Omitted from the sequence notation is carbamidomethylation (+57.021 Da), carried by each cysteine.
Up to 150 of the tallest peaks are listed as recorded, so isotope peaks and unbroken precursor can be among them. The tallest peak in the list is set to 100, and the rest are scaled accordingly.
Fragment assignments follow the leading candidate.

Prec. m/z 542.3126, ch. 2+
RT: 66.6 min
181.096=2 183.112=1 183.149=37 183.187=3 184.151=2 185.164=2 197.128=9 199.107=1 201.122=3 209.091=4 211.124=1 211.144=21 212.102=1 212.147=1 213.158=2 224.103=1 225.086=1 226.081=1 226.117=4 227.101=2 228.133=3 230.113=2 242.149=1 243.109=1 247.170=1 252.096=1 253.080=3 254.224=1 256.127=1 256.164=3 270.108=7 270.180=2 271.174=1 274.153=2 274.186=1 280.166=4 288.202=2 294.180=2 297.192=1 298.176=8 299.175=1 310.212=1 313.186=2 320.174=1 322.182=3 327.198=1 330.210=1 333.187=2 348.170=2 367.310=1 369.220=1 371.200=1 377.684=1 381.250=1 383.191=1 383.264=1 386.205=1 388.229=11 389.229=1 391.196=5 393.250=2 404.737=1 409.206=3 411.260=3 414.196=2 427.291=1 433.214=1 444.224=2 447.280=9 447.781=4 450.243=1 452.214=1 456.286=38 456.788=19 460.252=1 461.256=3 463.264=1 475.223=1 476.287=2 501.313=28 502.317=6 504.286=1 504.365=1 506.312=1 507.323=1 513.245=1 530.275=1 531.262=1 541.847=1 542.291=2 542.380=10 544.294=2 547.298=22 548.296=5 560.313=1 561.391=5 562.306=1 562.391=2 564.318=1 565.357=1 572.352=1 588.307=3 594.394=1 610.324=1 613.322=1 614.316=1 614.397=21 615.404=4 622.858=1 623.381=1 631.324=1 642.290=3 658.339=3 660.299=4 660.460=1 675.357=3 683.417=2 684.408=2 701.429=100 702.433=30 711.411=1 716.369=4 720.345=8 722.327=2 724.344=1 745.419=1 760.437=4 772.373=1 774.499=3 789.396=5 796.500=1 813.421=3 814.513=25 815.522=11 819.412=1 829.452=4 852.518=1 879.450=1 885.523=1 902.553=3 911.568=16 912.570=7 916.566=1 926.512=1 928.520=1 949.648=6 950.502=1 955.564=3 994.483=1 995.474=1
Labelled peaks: 274.186 y2 +VR; 388.229 y3 +N; 501.313 y4 +I; 614.397 y5 +L; 701.429 y6 +S; 814.513 y7 +L; 911.568 y8 +P; 456.286 y8++; 270.108 b2 +(+43.01)-EP; 383.191 b3 +L; 371.200 y3-NH3; 683.417 y6-H2O; 684.408 y6-NH3; 796.500 y7-H2O; 447.280 y8-H2O++; 252.096 b2-H2O; 452.214 b4-H2O; 183.112 internal-LS-H2O; 183.149 internal-PL-CO; 201.122 internal-LS; 211.144 internal-PL; 228.133 internal-IN; 280.166 internal-PLS-H2O; 298.176 internal-PLS; 411.260 internal-PLSL; 427.291 internal-LSLI; 184.151 internal-PL-CO M+1; 212.147 internal-PL M+1; 389.229 y3 M+1; 447.781 y8-H2O++ M+1; 456.788 y8++ M+1; 502.317 y4 M+1; 615.404 y5 M+1; 702.433 y6 M+1; 815.522 y7 M+1; 912.570 y8 M+1
Peptide: (+43.01)-EPLSLINVR - high, 99%
PTMs: carbamylation on the N-terminus; Molecular formula: C47H82N14O15; Error: +2.1 ppm; Share of listed intensity explained: 64%; Protein's organism: Homo sapiens

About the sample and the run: Organism: Homo sapiens. The study examines how HER2-positive BT-474 breast cancer cells respond to the kinase inhibitor lapatinib and how kinome reprogramming and signalling rewiring arise in an established lapatinib-resistant cell line model. Proteome, kinome and phosphoproteome were profiled by mass spectrometry in three biological replicates. Sample conditions: strain: BT-474; material: cultured breast cancer cells; extract: full proteome, hydrophilic strong anion exchange fractionation; fraction: 5. Digestion protease: trypsin. MS/MS fragmentation: HCD.